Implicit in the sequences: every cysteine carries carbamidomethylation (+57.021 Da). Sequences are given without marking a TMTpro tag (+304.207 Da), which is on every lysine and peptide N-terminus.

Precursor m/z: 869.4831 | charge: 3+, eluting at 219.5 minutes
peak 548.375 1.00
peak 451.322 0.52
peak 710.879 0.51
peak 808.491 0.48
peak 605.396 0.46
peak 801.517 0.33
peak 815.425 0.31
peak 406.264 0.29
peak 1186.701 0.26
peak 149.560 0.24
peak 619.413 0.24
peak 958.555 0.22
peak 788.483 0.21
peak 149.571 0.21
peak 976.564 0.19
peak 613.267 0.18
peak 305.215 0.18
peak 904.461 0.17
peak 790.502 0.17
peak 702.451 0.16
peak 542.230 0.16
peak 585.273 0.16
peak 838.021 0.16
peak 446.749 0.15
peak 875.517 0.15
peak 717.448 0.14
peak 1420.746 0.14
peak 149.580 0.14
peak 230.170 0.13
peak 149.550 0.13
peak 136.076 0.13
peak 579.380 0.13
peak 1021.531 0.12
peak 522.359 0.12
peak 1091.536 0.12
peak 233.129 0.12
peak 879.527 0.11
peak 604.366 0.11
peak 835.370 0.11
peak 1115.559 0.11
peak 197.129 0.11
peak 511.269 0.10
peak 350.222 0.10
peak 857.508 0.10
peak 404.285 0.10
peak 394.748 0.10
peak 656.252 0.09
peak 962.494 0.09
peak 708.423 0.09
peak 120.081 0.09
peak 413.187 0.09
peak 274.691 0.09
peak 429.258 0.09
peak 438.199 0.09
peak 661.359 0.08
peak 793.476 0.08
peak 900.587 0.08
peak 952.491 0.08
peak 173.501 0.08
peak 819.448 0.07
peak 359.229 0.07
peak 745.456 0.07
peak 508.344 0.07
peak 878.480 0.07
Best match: TPTLASTPIPPMSEAPYPK
How sure: 0.99
PTMs: only the fixed ones
Chemical formula: C107[13C]14H194N22[15N]4O34S
Monoisotopic mass: 2605.4323 Da
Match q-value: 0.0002
From protein: Nestin (Nes, Q6P5H2)
Species: Mus musculus
Fragment matches:
- y1 +K, 451.322
- y2 +P, 548.375
- y2^2, 274.691
- y4 +PY, 808.491
- y5 +A, 879.527
- y10, 1420.746
- y10^2, 710.879
- b1 +T, 406.264
- b3 +PT, 604.366
- b4 +L, 717.448
- b5 +A, 788.483
- b6 +S, 875.517
- b7 +T, 976.564
- b9 +PI, 1186.701
- b6-H2O, 857.508
- b7-H2O, 958.555
- int PPMS, 413.187
- int PPMSE, 542.230
- int PPMSEA, 613.267
- Imm-Y, 136.076
- tag ion, 305.215

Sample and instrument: Organism(s): Mus musculus. Protein cleavage by trypsin. The instrument in this experiment was Orbitrap Fusion; ions were fragmented by HCD.